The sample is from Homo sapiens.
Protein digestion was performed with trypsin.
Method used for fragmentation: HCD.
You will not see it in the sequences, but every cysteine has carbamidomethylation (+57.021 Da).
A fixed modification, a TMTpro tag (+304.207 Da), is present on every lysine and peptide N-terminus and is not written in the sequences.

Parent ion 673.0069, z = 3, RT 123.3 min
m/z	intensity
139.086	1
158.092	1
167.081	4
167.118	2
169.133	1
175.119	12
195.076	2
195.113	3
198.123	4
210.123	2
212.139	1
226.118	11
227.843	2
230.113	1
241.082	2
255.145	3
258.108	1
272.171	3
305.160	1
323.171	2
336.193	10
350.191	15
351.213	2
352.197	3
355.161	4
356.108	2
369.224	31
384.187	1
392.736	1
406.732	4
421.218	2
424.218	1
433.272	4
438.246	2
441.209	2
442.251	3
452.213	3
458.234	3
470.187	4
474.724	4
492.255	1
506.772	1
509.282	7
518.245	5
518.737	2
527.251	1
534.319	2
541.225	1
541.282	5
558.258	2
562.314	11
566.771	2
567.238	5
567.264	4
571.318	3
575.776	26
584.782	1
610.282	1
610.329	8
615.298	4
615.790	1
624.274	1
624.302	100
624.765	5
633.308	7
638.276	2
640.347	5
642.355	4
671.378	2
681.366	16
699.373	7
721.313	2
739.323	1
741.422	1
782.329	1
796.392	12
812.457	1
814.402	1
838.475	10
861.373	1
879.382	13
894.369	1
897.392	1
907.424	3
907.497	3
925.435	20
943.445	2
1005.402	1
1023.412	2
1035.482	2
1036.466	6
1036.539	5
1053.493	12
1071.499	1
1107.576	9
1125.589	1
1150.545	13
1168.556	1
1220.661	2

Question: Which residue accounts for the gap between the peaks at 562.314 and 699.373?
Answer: The distance between the peaks is 137.059, which fits the residue mass of histidine (H), 137.059.

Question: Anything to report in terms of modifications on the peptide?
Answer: Yes. Modification list: phosphorylation on S7.

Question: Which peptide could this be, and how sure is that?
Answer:
  QEHLAES[Phospho]PVALGPER	high

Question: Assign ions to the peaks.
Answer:
- 175.119: y1
- 458.234: y4
- 571.318: y5
- 642.355: y6
- 741.422: y7
- 838.475: y8
- 433.272: b1
- 562.314: b2
- 699.373: b3
- 350.191: b3(2+)
- 812.457: b4
- 406.732: b4(2+)
- 442.251: b5(2+)
- 506.772: b6(2+)
- 158.092: y1-17
- 384.187: y3-17
- 441.209: y4-17
- 907.497: y9-98
- 1036.539: y10-98
- 1107.576: y11-98
- 1220.661: y12-98
- 681.366: b3-18
- 541.282: b7-98(2+)
- 534.319: a2
- 671.378: a3
- 640.347: prec-98(3+)